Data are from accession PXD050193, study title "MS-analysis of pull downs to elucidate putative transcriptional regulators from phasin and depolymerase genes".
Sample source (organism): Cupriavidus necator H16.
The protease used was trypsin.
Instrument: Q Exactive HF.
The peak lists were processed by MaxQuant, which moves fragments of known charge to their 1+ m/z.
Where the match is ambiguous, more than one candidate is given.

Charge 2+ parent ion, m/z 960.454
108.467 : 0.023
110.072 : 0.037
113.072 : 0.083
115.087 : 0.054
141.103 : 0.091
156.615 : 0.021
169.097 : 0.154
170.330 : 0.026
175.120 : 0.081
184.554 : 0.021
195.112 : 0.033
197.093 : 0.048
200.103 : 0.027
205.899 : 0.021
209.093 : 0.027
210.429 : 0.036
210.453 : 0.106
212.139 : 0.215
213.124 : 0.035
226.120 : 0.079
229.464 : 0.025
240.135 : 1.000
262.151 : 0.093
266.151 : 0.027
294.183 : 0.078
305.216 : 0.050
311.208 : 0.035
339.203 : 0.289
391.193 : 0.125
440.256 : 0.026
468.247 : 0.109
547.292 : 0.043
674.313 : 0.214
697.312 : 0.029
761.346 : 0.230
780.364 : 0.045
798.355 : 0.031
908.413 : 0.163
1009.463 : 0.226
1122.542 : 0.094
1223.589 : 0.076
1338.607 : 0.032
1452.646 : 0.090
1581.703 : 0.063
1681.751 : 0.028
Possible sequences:
#1 (+26.02)-VNVENDTLTFSPADESR - 85%
Mods: an acetaldehyde adduct on the N-terminus
Theoretical neutral mass: 1918.8908 Da
Bonds covered: 13 of 16
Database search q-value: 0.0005
Neutral mass: 1918.893 Da
Annotation:
240.135: b2+
339.203: b3+
761.346: y7+
1009.463: y9+
212.139: a2+
674.313: y6+
908.413: y8+
169.097: int(PA)
391.193: y3+
468.247: b4+
1122.542: y10+
262.151: y2+
141.103: int(PA-CO)
1452.646: y13+
175.120: y1+
1223.589: y11+
1581.703: y14+
780.364: b7-H2O+
311.208: a3+
1338.607: y12+
798.355: b7+
697.312: b6+